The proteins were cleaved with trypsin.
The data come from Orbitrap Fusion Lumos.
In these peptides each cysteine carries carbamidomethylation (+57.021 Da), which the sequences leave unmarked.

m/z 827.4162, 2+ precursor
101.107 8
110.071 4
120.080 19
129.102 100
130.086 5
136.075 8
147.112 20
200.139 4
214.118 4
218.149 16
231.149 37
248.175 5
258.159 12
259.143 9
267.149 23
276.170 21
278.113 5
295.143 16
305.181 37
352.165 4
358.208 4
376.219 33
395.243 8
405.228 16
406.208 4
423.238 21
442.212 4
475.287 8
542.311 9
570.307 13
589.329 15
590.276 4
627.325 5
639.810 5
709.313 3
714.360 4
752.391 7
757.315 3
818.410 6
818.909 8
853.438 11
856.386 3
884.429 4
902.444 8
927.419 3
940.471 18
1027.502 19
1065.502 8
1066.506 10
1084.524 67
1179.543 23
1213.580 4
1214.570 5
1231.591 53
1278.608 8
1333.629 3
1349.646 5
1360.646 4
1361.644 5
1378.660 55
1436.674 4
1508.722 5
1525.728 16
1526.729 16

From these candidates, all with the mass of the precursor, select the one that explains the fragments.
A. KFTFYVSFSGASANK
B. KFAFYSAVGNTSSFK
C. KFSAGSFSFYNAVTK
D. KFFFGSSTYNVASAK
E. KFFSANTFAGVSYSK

D, which is KFFFGSSTYNVASAK. Tally of matched b and y ions: 4 for A, 5 for B, 4 for C, 27 for D and 6 for E.

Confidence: 99%
Peak labels: 101.107 a1; 120.080 imm. F; 129.102 y1-H2O; 130.086 y1-NH3; 136.075 imm. Y; 147.112 y1; 200.139 y2-H2O; 214.118 internal-NV; 218.149 y2; 248.175 a2; 258.159 b2-H2O; 259.143 b2-NH3; 267.149 internal-FF-CO; 276.170 b2; 278.113 internal-YN; 295.143 internal-FF; 305.181 y3; 352.165 internal-FFG; 358.208 y4-H2O; 376.219 y4; 395.243 a3; 405.228 b3-H2O; 406.208 b3-NH3; 423.238 b3; 442.212 internal-FFF; 475.287 y5; 542.311 a4; 570.307 b4; 589.329 y6; 590.276 b10^2+; 627.325 b5; 639.810 b11^2+; 714.360 b6; 752.391 y7; 818.410 prec-H2O^2+; 818.909 prec-NH3^2+; 853.438 y8; 884.429 b8-H2O; 902.444 b8; 940.471 y9; 1027.502 y10; 1065.502 b9; 1066.506 y11-H2O; 1084.524 y11; 1179.543 b10; 1213.580 y12-H2O; 1214.570 y12-NH3; 1231.591 y12; 1278.608 b11; 1349.646 b12; 1360.646 y13-H2O; 1361.644 y13-NH3; 1378.660 y13; 1436.674 b13; 1525.728 y14; 1526.729 y14 13C